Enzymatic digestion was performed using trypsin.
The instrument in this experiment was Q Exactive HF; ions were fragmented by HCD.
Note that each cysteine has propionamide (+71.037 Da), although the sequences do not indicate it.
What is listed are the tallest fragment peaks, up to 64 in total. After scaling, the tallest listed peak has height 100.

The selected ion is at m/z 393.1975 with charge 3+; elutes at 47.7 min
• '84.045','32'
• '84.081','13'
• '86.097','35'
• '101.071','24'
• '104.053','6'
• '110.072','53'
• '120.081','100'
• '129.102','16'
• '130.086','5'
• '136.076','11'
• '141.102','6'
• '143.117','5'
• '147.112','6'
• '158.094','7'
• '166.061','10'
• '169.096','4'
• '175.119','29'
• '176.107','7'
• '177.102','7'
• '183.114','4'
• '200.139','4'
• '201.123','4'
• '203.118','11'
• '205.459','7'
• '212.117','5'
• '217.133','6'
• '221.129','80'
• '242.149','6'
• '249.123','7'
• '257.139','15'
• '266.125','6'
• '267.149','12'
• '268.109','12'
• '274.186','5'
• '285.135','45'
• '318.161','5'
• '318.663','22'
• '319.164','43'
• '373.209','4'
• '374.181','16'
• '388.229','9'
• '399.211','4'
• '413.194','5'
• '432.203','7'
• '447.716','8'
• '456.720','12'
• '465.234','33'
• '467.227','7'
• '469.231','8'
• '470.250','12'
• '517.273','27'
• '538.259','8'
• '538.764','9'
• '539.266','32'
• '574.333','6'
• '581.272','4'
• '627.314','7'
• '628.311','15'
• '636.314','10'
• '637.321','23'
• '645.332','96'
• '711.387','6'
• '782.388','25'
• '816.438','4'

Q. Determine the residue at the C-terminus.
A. Residue: arginine (R).

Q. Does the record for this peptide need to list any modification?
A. No, nothing to report.

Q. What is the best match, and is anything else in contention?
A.
  TFFHQENVR, secure

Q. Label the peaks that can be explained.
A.
84.05 → imm. E-H2O
101.07 → imm. Q
110.07 → imm. H
120.08 → imm. F
158.09 → y1-NH3
175.12 → y1
221.13 → a2
249.12 → b2
257.14 → int FH-CO
266.13 → int HQ
274.19 → y2
285.14 → int FH
388.23 → y3
413.19 → int FHQ
432.20 → int FFH
456.72 → y7-NH3++
465.23 → y7++
517.27 → y4
538.76 → y8++
627.31 → y5-H2O
628.31 → y5-NH3
645.33 → y5
782.39 → y6

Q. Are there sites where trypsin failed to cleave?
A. None present.

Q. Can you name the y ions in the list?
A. y1, y2, y3, y4, y5, y6, y7 and y8.

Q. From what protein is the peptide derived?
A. Large subunit GTPase 1 homolog (LSG1, Q9H089), residues 595 to 603.